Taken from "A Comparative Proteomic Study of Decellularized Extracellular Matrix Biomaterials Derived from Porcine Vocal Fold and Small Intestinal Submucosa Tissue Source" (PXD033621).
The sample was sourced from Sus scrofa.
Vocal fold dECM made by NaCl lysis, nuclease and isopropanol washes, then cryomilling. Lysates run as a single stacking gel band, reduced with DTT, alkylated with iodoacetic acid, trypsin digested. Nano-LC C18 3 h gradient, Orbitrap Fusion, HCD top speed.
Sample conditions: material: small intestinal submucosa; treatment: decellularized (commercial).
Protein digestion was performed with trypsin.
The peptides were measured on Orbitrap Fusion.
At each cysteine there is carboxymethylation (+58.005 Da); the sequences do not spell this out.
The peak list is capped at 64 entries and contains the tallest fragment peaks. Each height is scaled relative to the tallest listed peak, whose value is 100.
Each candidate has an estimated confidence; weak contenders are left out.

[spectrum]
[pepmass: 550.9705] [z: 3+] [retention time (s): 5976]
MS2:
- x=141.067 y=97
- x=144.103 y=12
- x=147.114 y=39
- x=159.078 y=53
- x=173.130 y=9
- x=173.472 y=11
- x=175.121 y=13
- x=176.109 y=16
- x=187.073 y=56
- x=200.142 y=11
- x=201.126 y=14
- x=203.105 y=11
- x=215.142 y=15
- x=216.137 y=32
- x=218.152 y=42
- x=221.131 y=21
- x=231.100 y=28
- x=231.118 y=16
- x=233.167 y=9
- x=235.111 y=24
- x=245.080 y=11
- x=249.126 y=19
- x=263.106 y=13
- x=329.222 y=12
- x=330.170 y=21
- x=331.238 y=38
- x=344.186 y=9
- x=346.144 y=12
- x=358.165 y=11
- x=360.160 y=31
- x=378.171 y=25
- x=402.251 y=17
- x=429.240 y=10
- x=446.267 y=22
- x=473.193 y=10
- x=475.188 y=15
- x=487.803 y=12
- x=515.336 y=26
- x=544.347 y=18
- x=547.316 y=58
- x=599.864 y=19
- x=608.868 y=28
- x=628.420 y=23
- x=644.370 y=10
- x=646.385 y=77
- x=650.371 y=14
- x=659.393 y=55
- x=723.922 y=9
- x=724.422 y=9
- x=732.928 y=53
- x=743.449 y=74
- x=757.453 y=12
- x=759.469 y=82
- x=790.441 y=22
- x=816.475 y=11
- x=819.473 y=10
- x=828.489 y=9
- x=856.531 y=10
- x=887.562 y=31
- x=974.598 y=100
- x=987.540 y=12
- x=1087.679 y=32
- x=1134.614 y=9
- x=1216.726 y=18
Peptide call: ADFTEISKIVTDLAK
Conf.: secure, 99%
Mods: none
Mass error: +1.3 ppm
Share of listed intensity explained: 70%
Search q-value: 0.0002
Neutral mass: 1649.890 Da
Ions assigned: 147.11 (y1), 218.15 (y2), 331.24 (y3), 446.27 (y4), 547.32 (y5), 646.39 (y6), 759.47 (y7), 887.56 (y8), 974.60 (y9), 487.80 (y9++), 1087.68 (y10), 544.35 (y10++), 1216.73 (y11), 608.87 (y11++), 659.39 (y12++), 732.93 (y13++), 790.44 (y14++), 187.07 (b2), 200.14 (y2-H2O), 201.13 (y2-NH3), 429.24 (y4-NH3), 599.86 (y11-H2O++), 723.92 (y13-H2O++), 159.08 (a2), 203.11 (int(TE-CO)), 216.14 (int(SK)), 221.13 (int(FT-CO)), 231.10 (int(TE)), 235.11 (int(DF-CO)), 249.13 (int(FT)), 263.11 (int(DF)), 329.22 (int(ISK)), 330.17 (int(EIS)), 344.19 (int(TEI)), 360.16 (int(FTE-H2O)), 378.17 (int(FTE)), 724.42 (y13-H2O++ isotope)